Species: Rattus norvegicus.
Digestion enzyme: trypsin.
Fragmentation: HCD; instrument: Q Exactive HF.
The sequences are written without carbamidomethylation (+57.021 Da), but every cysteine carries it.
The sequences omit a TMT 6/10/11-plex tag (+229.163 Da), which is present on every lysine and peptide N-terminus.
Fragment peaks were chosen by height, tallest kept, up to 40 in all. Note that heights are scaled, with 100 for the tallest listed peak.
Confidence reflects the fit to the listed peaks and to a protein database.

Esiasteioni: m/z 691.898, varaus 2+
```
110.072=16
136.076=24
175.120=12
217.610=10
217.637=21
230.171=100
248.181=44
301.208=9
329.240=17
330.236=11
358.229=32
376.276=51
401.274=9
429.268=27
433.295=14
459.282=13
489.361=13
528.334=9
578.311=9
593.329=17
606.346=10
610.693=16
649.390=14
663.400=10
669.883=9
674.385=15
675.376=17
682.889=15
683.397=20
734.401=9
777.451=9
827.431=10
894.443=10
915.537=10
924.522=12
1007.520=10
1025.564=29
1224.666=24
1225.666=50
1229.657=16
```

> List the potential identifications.
- QTFQCLK | high, 99%

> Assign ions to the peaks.
- cleaved tag, 230.171
- y(1), 376.276
- b(1), 358.229
- y(6), 1025.564
- p-H2O++ isotope, 683.397
- p-H2O++, 682.889
- y(3), 649.390
- y(2), 489.361
- b(2), 459.282
- y(5), 924.522
- a(1), 330.236
- b(6), 1007.520
- b(3), 606.346
- b(5), 894.443
- y(4), 777.451
- b(4), 734.401

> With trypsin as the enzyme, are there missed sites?
Missed sites: 0.

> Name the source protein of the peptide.
Leucine--tRNA ligase, cytoplasmic (Lars1, Q5PPJ6), residues 544 to 550.